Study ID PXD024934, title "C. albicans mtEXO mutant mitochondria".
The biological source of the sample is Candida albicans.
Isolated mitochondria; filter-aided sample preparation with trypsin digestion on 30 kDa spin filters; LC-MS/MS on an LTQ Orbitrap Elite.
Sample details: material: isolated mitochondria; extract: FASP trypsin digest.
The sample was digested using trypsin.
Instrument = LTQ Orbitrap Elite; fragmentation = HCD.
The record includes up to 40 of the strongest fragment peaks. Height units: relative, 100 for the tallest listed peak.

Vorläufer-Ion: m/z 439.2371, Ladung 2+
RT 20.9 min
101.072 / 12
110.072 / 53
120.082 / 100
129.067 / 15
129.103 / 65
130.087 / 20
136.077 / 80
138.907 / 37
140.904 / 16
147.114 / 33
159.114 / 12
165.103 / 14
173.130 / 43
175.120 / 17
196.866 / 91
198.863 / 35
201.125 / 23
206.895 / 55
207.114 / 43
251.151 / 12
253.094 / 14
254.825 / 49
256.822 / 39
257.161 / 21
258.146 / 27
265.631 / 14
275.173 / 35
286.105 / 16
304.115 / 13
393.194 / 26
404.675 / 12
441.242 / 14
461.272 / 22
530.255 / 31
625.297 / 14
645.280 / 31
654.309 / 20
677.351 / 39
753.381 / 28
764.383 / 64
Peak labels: 147.114 y1+ +K | 275.173 y2+ +Q | 461.272 y4+ +SV | 677.351 y6+ +SE | 764.383 y7+ +S | 201.125 b2+ +LS | 129.103 y1-H2O+ | 130.087 y1-NH3+ | 257.161 y2-H2O+ | 258.146 y2-NH3+ | 173.130 a2+ | 286.105 SSE-H2O internal | 304.115 SSE internal | 101.072 imm. Q
Potential peptides:
1. LSSESVQK (very high)
Calculated mass: 876.4553 Da
Share of listed intensity explained: 33%
Protein: Heat shock protein SSC1, mitochondrial (SSC1, P83784)
Protein's organism: Candida albicans